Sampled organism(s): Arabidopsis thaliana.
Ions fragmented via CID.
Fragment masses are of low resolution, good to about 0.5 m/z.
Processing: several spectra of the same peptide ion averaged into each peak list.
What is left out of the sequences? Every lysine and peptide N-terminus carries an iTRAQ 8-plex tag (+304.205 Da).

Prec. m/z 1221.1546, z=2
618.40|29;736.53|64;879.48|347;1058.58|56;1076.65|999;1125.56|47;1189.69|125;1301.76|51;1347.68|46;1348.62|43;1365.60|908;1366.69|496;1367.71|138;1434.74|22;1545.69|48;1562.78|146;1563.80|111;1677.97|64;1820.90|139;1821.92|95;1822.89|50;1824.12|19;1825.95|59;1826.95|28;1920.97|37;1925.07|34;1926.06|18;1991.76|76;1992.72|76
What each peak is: 1076.65 (y8), 1189.69 (y9 +I), 1562.78 (y12 +EDE), 879.48 (b5), 1365.60 (b9), 1820.90 (b14), 1058.58 (y8-H2O), 1301.76 (y10-NH3), 1545.69 (y12-NH3), 1347.68 (b9-H2O), 1434.74 (a10), 1366.69 (b9 iso1), 1563.80 (y12 iso1), 1821.92 (b14 iso1)
Call: NVVFDEDEIPSGVDVAK (90%)
Mods: only the fixed ones
Formula: C94[13C]14H173N25[15N]2O36
Calculated monoisotopic mass: 2440.2947 Da
Explained intensity: 82%
Source protein: Plastocyanin major isoform, chloroplastic (DRT112, P42699)
Residues: 106-122
Order not fixed by the main ion series: N1-D5, E6-E8, P10-D14, V15-K17